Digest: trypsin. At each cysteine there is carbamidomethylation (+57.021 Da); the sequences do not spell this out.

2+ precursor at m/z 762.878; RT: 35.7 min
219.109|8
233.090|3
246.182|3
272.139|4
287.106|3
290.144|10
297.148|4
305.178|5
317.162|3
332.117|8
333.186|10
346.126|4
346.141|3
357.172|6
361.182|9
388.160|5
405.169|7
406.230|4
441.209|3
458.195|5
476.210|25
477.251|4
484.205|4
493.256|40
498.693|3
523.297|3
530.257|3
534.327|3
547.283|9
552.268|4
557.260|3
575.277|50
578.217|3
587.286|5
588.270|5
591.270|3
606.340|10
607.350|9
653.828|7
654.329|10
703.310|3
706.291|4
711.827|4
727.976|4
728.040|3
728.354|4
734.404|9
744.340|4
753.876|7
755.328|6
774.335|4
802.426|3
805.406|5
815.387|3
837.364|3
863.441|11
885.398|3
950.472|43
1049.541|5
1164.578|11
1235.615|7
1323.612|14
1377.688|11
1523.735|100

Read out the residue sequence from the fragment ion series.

Precursor m/z 762.878 at 2+ works out to 1523.741 Da neutral mass.

y ladder from the C-terminus, baseline water + proton = 19.018:
y? 305.178: +286.160 = an unread stretch
y? 406.230: +101.052 = T
y? 493.256: +87.026 = S
y? 606.340: +113.084 = L/I
y? 734.404: +128.064 = Q
y? 863.441: +129.037 = E
y? 950.472: +87.031 = S
y? 1049.541: +99.069 = V
y? 1164.578: +115.037 = D
y? 1235.615: +71.037 = A
y? 1377.688: +142.073 = possibly A + A
From the last y ion to the whole peptide (MH+): 147.06 = F

Start at 1.007 (a proton) and follow the b series from the N-terminus:
b2 219.109: +218.102 = a mass that would fit A + F
b3 290.144: +71.035 = A
b4 361.182: +71.038 = A
b5 476.210: +115.028 = D
b6 575.277: +99.067 = V

b 219.109 plus y 1377.688 differs from the neutral mass plus two protons by 71.04 = A

Putting the steps together: FAAADVSEQLST[286.160 Da]. This is not a full sequence. Leu and Ile weigh the same, so both are written L.

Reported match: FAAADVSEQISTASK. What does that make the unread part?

286.160: ASK, 286.164 by calculation
Total: 1523.747 Da calculated, 1523.741 Da from the precursor.

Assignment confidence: confident, 99%
Matched peaks: b2 = 219.109, b3-H2O = 272.139, b3 = 290.144, y3 = 305.178, int. AADV = 357.172, b4 = 361.182, y4 = 406.230, b5-H2O = 458.195, b5 = 476.210, y5 = 493.256, a6 = 547.283, b6-H2O = 557.260, b6 = 575.277, y6 = 606.340, y13^2 = 653.828, y13^2+i = 654.329, y7 = 734.404, precursor-H2O^2 = 753.876, y8 = 863.441, y9 = 950.472, y10 = 1049.541, y11 = 1164.578, y12 = 1235.615, y14 = 1377.688